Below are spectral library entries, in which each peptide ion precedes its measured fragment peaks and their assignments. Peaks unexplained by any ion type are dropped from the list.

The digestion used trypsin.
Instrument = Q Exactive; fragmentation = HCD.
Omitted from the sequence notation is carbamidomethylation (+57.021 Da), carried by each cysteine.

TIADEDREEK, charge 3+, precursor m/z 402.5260
	102.055/486 <imm. E>
	129.103/1550 <y1-H2O>
	130.087/1142 <y1-NH3>
	147.113/1245 <y1>
	159.077/789 <AD-CO internal>
	187.072/994 <AD internal>
	187.144/10000 <a2>
	215.139/677 <b2>
	245.078/297 <DE internal>
	258.145/919 <y2-H2O>
	276.155/554 <y2>
	394.183/416 <y6-H2O++>
	460.702/1422 <y7++>
	496.221/3521 <y8++>
	530.221/380 <EDRE internal>
	561.299/699 <y4>
	676.327/841 <y5>
	787.355/488 <y6-H2O>
	805.368/1288 <y6>
	902.387/357 <y7-H2O>
	920.398/1310 <y7>
	991.432/551 <y8>
Est. probability: 99%

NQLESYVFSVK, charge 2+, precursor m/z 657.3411
	120.081/4090 <imm. F>
	136.076/5720 <imm. Y>
	226.083/5566 <b2-NH3>
	243.108/10000 <b2>
	333.216/3449 <y3>
	356.193/3062 <b3>
	480.280/5384 <y4>
	579.348/2498 <y5>
	829.438/4854 <y7>
	958.476/6689 <y8>
	1071.565/5862 <y9>
Est. probability: 99%

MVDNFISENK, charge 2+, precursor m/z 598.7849
	104.053/3418 <imm. M>
	120.081/1039 <imm. F>
	129.102/1771 <y1-H2O>
	147.113/905 <y1>
	203.121/10000 <a2>
	230.077/1514 <DN internal>
	231.116/1589 <b2>
	261.155/2087 <y2>
	372.188/652 <y3-H2O>
	377.145/1454 <DNF internal>
	477.232/3535 <y4>
	590.318/1935 <y5>
	737.388/1099 <y6>
	851.421/1509 <y7>
	949.424/715 <y8-NH3>
	966.455/3621 <y8>
	1065.520/964 <y9>
Est. probability: 99%